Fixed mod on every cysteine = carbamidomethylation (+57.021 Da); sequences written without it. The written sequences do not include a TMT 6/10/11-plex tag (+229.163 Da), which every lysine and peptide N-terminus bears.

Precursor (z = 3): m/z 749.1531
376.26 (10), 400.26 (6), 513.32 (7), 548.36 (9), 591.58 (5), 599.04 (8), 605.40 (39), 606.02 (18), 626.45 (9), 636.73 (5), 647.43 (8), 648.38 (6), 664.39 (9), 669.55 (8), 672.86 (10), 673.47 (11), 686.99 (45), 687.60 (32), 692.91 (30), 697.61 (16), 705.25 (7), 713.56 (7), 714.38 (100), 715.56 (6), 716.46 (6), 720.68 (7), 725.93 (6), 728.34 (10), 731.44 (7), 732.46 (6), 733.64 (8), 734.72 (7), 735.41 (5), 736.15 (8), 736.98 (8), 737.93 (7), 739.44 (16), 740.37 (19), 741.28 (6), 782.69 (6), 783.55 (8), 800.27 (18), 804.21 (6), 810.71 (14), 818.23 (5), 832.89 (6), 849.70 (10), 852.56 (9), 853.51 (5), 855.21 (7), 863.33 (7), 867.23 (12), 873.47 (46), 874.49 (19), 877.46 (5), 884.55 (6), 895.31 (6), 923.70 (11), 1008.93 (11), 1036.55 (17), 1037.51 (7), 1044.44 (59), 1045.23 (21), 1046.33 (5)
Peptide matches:
- GLLLLLKYPEVTAK [0.99]
PTMs: only the fixed ones | Chemical formula: C99[13C]12H188N19[15N]3O25 | Precursor error: -2.4 ppm | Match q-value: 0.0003 | Observed mass: 2244.437 Da
Interpreted peaks: 376.26 is y1, 548.36 is y3, 647.43 is y4, 873.47 is y6, 1036.55 is y7, 697.61 is y8++, 810.71 is y10++, 867.23 is y11++, 923.70 is y12++, 400.26 is b2, 513.32 is b3, 626.45 is b4, 739.44 is b5, 852.56 is b6, 605.40 is b7++, 686.99 is b8++, 800.27 is b10++, 849.70 is b11++, 853.51 is b6 13C, 874.49 is y6 13C, 1037.51 is y7 13C

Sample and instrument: Origin (species): Rattus norvegicus. Sample details: strain: Han Wistar (RjHan:WI); time: 12 weeks on diet; diet: CDAA and CSAA animals mixed in one TMT plex. Cleavage enzyme: trypsin. Which instrument and fragmentation? Orbitrap Fusion Lumos and CID. Fragment tolerance: 0.5 m/z.